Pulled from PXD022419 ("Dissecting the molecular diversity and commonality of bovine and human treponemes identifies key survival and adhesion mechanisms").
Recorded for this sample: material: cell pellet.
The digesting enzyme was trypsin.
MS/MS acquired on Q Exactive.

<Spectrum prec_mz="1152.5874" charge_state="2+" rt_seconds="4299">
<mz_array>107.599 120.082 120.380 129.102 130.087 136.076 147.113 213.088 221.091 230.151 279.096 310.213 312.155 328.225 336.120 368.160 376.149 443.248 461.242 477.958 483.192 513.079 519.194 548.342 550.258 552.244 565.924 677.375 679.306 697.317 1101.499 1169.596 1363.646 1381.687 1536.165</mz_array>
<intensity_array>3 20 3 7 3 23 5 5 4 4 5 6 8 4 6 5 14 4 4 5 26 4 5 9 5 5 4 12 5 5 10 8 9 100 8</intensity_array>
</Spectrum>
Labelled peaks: 147.113 y1+; 548.342 y5+; 677.375 y6+; 1169.596 y10+; 1381.687 y12+; 368.160 b3+; 483.192 b4+; 697.317 b6+; 129.102 y1-H2O+; 130.087 y1-NH3+; 679.306 b6-H2O+; 213.088 internal PD; 221.091 internal GY; 230.151 internal TK; 279.096 internal YD; 310.213 internal LTL-H2O; 328.225 internal LTL; 336.120 internal GYD; 376.149 internal PDY; 443.248 internal DLTL; 120.082 imm. F; 136.076 imm. Y
Interpretation: FGYDLTLIPDYLTDEATTKK (90%)
Error: +1.3 ppm; Explained intensity: 79%; Bonds covered: 8 of 19; From protein: 4-phosphoerythronate dehydrogenase (pdxB, A0A0B7GX89); Neutral mass: 2303.160 Da; Order taken from the database: F1-Y3, L5-T6, P9-D10, Y11-D14, A16-K19